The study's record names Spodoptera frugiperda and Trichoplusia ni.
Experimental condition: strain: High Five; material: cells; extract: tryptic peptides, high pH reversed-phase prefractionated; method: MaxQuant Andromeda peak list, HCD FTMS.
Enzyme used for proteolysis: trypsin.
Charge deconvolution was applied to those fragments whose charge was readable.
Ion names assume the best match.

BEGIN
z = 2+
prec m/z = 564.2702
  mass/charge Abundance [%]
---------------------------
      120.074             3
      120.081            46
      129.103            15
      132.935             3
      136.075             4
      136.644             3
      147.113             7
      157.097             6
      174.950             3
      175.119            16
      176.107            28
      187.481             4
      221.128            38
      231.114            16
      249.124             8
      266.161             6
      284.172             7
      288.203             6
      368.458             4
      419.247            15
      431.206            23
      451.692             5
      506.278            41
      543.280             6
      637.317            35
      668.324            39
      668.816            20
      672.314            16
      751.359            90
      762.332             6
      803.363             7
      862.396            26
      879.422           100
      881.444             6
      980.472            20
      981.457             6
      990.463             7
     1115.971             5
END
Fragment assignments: 175.119 -> y1+, 288.203 -> y2+, 419.247 -> y3+, 506.278 -> y4+, 637.317 -> y5+, 751.359 -> y6+, 879.422 -> y7+, 980.472 -> y8+, 249.124 -> b2+, 862.396 -> y7-NH3+, 431.206 -> y7-H2O++, 231.114 -> b2-H2O+, 221.128 -> a2+, 120.081 -> imm. F
Assignment: FTQNMSMLR
Confidence in the match: almost certain
Modified residues: none
Chemical formula: C47H78N14O14S2
Precursor error: -0.4 ppm
Matched intensity: 69%
Backbone bonds with an ion: 8 of 8
Stretches of unproven order: none